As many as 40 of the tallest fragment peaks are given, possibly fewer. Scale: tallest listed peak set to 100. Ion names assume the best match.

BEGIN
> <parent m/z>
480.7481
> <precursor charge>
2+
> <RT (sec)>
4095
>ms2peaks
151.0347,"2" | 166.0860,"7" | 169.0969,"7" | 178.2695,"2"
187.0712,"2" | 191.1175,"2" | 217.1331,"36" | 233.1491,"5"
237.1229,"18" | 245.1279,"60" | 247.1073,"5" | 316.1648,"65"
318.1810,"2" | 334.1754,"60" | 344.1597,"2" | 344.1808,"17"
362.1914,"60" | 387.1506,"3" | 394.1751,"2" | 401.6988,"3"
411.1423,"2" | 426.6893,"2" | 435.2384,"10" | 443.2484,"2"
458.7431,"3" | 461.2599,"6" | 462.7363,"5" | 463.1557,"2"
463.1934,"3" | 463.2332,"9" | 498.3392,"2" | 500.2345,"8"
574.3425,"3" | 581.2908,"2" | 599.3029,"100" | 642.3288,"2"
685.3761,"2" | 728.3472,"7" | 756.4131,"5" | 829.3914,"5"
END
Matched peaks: 233.15 y_2+ +TI | 362.19 y_3+ +E | 461.26 y_4+ +V | 574.34 y_5+ +L | 187.07 b_2+ +DA | 387.15 b_4+ +AE | 500.23 b_5+ +L | 599.30 b_6+ +V | 728.35 b_7+ +E | 829.39 b_8+ +T | 344.18 y_3-H2O+ | 443.25 y_4-H2O+ | 685.38 y_6-H2O+ | 756.41 y_7-H2O+ | 581.29 b_6-H2O+
Suggested sequence: DAAELVETI, very high, 99%
Backbone bonds with an ion: 6 of 8

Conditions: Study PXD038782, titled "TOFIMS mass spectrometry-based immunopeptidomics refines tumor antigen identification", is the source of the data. Sample species: Homo sapiens. The samples were not digested with a protease. The fragments were produced by CID.